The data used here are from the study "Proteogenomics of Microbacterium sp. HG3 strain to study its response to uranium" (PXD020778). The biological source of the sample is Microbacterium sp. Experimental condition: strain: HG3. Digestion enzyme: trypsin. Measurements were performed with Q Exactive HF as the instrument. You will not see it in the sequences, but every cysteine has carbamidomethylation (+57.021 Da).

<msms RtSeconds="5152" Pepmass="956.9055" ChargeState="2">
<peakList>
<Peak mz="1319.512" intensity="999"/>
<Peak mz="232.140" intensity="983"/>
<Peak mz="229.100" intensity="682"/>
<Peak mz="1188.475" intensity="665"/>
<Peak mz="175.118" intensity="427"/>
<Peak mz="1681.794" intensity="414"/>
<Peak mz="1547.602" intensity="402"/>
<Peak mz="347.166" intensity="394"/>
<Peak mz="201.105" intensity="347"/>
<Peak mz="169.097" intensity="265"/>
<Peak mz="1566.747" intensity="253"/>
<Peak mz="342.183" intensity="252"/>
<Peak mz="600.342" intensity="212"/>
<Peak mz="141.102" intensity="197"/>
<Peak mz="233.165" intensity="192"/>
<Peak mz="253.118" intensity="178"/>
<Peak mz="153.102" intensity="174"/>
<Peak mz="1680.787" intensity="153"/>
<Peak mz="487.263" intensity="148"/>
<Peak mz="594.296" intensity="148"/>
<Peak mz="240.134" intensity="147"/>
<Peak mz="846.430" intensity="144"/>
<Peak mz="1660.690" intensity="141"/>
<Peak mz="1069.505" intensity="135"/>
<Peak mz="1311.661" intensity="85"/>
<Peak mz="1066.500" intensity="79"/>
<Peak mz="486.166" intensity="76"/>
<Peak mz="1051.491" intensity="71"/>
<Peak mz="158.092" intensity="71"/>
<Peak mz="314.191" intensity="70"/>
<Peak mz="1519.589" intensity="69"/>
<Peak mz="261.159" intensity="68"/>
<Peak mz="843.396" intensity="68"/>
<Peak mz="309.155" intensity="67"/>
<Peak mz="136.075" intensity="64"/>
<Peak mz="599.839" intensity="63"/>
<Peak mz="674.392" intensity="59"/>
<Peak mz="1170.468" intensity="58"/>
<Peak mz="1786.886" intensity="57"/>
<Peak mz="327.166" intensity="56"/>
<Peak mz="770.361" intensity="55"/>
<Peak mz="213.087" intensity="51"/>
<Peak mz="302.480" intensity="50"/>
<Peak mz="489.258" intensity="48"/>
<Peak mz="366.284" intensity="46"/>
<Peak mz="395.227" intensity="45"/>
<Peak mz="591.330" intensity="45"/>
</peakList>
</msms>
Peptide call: RLGTGGADDDDDMPMIFS
Confidence: 90%
Alternative assignments: nothing close
Modified residues: none; Elemental formula: C78H121N21O31S2; Mass error: -0.7 ppm; Order not fixed by the main ion series: R1-D9, P14-M15, F17-S18
What each peak is:
b13	1319.512
b12	1188.475
b15	1547.602
internal PMI	342.183
y2	253.118
y5	594.296
b16	1660.690
b9	843.396
b12-H2O	1170.468